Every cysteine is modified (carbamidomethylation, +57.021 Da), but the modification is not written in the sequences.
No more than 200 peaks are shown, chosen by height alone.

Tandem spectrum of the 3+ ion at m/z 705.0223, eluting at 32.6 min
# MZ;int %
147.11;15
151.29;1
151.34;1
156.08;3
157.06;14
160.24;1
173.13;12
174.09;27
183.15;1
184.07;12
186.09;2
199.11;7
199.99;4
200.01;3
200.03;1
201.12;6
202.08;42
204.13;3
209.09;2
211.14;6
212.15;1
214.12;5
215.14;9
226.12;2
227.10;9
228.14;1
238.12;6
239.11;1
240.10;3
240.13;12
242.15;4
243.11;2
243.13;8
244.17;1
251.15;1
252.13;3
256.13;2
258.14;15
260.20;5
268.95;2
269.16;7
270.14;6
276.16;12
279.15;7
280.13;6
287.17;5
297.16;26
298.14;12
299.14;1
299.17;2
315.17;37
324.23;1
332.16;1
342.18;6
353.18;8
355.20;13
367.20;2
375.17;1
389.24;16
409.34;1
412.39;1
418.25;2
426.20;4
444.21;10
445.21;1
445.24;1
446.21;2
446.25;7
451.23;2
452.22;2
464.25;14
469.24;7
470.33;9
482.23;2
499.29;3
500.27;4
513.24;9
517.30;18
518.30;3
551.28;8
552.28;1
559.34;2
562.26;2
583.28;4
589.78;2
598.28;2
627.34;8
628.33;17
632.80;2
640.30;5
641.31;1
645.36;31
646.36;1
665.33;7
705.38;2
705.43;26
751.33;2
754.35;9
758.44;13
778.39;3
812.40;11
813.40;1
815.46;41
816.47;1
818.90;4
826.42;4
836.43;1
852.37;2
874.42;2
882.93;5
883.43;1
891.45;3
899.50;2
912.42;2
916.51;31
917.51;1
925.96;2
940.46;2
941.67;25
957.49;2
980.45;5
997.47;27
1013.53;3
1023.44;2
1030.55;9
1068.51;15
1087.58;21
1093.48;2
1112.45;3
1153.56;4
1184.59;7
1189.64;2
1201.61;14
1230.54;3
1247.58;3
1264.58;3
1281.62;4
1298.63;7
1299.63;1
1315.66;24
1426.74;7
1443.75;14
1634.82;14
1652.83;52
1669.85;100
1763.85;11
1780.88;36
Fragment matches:
147.11,y1 +K
276.16,y2 +E
389.24,y3 +L
517.30,y4 +Q
645.36,y5 +Q
758.44,y6 +I
815.46,y7 +G
916.51,y8 +T
1030.55,y9 +N
1087.58,y10 +G
1201.61,y11 +N
1315.66,y12 +N
1443.75,y13 +K
1669.85,y15 +PE
202.08,b2 +NS
315.17,b3 +I
444.21,b4 +E
258.14,y2-H2O
499.29,y4-H2O
500.27,y4-NH3
627.34,y5-H2O
628.33,y5-NH3
1013.53,y9-NH3
1184.59,y11-NH3
1298.63,y12-NH3
1426.74,y13-NH3
778.39,y14-NH3++
1652.83,y15-NH3
826.42,y15-H2O++
1780.88,y16-H2O
184.07,b2-H2O
297.16,b3-H2O
298.14,b3-NH3
426.20,b4-H2O
174.09,a2
287.17,a3
173.13,int(SI-CO)
199.11,int(EP-CO)
201.12,int(SI)
209.09,int(EP-H2O)
215.14,int(IE-CO)
227.10,int(EP)
242.15,int(IQ)
243.13,int(IE)
299.17,int(GIQ)
355.20,int(PEK)
469.24,int(PEKN)
583.28,int(PEKNN)
640.30,int(PEKNNG)
299.14,b3-NH3 iso1
445.21,b4 iso1
518.30,y4 iso1
641.31,int(PEKNNG) iso1
646.36,y5 iso1
816.47,y7 iso1
917.51,y8 iso1
1299.63,y12-NH3 iso1
Peptide call: NSIEPEKNNGNTGIQQLEK (prob. 0.99)
Mods: none
Molecular formula: C87H145N27O34
Theoretical neutral mass: 2112.0447 Da
Matched intensity: 66%
Bond coverage: 16 of 18
Neutral mass: 2112.045 Da
Looks chimeric with: VNQAGQFNSPYGK/2 at m/z 705.34, with y2 204.13, b2 214.12, b3 342.18, y3 367.20, y4 464.25, y5 551.28, y6 665.33, y7 812.40, y8 940.46, y9 997.47, y10 1068.51

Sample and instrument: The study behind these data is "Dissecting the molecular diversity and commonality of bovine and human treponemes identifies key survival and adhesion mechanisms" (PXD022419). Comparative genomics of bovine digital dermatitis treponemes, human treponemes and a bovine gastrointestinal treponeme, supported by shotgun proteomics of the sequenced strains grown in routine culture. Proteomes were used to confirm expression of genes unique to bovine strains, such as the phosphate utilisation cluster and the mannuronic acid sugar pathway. Recorded for this sample: organism: Treponema phagedenis; material: cell pellet. For digestion, trypsin was used. Acquisition was done on Q Exactive.